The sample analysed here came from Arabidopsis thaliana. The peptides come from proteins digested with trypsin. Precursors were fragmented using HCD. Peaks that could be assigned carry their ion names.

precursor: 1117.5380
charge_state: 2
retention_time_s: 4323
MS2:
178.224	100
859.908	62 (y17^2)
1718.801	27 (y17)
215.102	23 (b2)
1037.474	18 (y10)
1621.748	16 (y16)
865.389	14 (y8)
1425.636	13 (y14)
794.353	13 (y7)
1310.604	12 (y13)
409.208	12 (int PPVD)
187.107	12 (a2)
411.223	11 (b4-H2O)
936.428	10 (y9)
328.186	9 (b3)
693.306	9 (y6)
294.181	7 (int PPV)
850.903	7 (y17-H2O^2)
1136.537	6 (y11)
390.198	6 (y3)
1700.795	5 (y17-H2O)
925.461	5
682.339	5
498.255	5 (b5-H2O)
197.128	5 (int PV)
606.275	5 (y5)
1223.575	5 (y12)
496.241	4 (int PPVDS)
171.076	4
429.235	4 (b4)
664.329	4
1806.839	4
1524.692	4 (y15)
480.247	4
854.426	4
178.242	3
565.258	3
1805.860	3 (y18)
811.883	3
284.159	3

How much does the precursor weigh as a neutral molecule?
It is 2233.061 Da, since (m/z − 1.00728) × 2 gives that value.

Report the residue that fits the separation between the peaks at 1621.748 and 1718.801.
It works out to 97.053, which fits proline (P) (residue mass 97.053).

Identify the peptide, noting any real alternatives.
{"DVLTSPPVDSSVTAATSSENEK": "firm"}

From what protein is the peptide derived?
Sister chromatid cohesion protein PDS5 homolog C (PDS5C, Q8GUP3), residues 394 to 415 (shared; other genes: 1).

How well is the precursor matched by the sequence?
Theoretical m/z 1117.5372; mass error +0.8 ppm.

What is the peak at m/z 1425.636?
m/z 1425.636 represents y14, namely the last 14 residues (DSSVTAATSSENEK), charge 1+.

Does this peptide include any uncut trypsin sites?
None present.